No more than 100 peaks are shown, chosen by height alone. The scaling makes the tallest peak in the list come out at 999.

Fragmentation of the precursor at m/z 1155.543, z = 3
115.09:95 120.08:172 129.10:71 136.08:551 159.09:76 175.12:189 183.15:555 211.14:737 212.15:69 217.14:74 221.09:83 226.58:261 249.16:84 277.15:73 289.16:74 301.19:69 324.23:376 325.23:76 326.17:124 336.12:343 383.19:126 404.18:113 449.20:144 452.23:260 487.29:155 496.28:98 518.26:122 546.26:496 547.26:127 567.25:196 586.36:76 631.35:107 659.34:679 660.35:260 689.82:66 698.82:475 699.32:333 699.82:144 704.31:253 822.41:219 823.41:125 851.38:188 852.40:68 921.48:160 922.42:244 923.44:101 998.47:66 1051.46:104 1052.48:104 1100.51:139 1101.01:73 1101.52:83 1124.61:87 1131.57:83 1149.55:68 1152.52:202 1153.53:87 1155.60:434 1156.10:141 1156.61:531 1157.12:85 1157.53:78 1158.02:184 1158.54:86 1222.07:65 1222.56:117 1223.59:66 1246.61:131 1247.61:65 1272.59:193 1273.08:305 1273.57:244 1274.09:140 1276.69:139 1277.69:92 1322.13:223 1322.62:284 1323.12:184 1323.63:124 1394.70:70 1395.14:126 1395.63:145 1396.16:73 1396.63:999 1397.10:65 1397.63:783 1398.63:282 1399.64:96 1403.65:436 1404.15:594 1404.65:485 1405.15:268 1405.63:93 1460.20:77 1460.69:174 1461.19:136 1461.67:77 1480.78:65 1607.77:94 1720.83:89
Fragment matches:
- 175.12: y1 +R
- 289.16: y2 +N
- 452.23: y3 +Y
- 567.25: y4 +D
- 704.31: y5 +H
- 851.38: y6 +F
- 922.42: y7 +A
- 1051.46: y8 +E
- 1152.52: y9 +T
- 1396.63: y11 +PF
- 698.82: y11²⁺
- 1720.83: y15
- 998.47: y18²⁺ +STS
- 1100.51: y20²⁺ +GF
- 1157.53: y21²⁺ +N
- 1222.07: y22²⁺ +E
- 1272.59: y23²⁺ +T
- 1322.13: y24²⁺ +V
- 1403.65: y25²⁺ +Y
- 1460.20: y26²⁺ +I
- 221.09: b2 +YG
- 336.12: b3 +D
- 546.26: b5 +PL
- 659.34: b6 +I
- 822.41: b7 +Y
- 921.48: b8 +V
- 689.82: y11-H2O²⁺
- 852.40: y15-NH3²⁺
- 1395.14: y25-NH3²⁺
- 518.26: a5
- 631.35: a6
- 1149.55: parent-H2O³⁺
- 183.15: int PL-CO
- 211.14: int PL
- 249.16: int IY-CO
- 277.15: int IY
- 324.23: int PLI
- 326.17: int DPL
- 383.19: int GDPL
- 487.29: int PLIY
- 586.36: int PLIYV
- 120.08: imm(F)
- 136.08: imm(Y)
- 212.15: int PL+i
- 325.23: int PLI+i
- 547.26: b5+i
- 660.35: b6+i
- 699.32: y11²⁺+i
- 699.82: y11²⁺+2i
- 823.41: b7+i
- 923.44: y7+i
- 1052.48: y8+i
- 1101.01: y20²⁺+i
- 1101.52: y20²⁺+2i
- 1273.08: y23²⁺+i
- 1273.57: y23²⁺+2i
- 1274.09: y23²⁺+3i
- 1322.62: y24²⁺+i
- 1323.12: y24²⁺+2i
- 1323.63: y24²⁺+3i
- 1397.63: y11+i
- 1398.63: y11+2i
- 1399.64: y11+3i
- 1404.15: y25²⁺+i
- 1404.65: y25²⁺+2i
- 1405.15: y25²⁺+3i
First choice: YGDPLIYVTENGFSTSGGPIPFTEAFHDYNR 0.99
Modifications: none
Chemical formula: C159H222N38O50
Theoretical neutral mass: 3463.5997 Da
Intensity explained: 78%
Cleavages seen: 21 of 30
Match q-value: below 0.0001
Order not fixed by the main ion series: Y1-G2, P4-L5, G12-F13, S14-S16, G17-I20, P21-F22

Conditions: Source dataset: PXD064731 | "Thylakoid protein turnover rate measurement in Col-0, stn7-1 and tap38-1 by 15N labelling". Organism of origin: Arabidopsis thaliana. The sample: strain: Col-0; genotype: wild type; treatment: 15N metabolic labelling. Digestion protease: trypsin. The mass spectrometer used was Orbitrap Exploris 240, with HCD as the fragmentation method.